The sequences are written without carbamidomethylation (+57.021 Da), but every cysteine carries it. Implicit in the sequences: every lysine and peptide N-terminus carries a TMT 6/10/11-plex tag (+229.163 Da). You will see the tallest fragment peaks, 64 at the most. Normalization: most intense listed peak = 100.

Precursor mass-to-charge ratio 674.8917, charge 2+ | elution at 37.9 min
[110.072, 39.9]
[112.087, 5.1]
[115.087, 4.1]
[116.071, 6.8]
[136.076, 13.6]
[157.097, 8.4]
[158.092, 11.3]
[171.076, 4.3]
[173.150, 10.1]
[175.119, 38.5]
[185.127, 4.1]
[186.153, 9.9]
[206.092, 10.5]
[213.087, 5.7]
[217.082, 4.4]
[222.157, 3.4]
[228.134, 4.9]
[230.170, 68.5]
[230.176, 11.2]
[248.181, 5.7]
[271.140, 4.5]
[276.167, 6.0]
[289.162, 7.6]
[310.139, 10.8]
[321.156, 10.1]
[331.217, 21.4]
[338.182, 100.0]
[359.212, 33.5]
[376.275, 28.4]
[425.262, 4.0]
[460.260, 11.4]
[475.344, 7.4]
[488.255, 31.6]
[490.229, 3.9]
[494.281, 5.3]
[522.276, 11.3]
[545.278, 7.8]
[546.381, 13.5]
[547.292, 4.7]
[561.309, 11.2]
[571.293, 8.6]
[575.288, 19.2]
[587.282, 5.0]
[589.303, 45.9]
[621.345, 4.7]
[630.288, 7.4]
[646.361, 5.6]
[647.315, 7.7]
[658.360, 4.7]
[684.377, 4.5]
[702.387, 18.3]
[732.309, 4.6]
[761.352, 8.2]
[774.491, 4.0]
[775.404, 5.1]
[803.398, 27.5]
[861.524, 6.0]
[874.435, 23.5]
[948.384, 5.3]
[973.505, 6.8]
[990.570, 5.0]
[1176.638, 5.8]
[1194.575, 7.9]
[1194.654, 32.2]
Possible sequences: {"EESVEAVK": "very strong, 99%"}
PTMs: only the fixed ones
Error: +2.7 ppm
Intensity explained: 36%
Organism: Homo sapiens
What each peak is:
intact tag: 230.170
a1: 331.217
b1: 359.212
y1: 376.275
a2: 460.260
y2: 475.344
b2: 488.255
y3: 546.381
a3: 547.292
b3: 575.288
y5: 774.491
a5: 775.404
b5: 803.398
y6: 861.524
b6: 874.435
b7: 973.505
y7: 990.570

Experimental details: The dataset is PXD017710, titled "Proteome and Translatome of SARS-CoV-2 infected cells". The origin of the sample is Homo sapiens. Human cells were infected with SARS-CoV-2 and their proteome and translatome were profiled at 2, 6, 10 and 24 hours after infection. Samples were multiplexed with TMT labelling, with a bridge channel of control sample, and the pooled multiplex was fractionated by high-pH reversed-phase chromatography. Recorded for this sample: run type: fraction series; material: cells; fraction: 1. The digesting enzyme was trypsin. Recorded with HCD fragmentation (instrument: Q Exactive HF).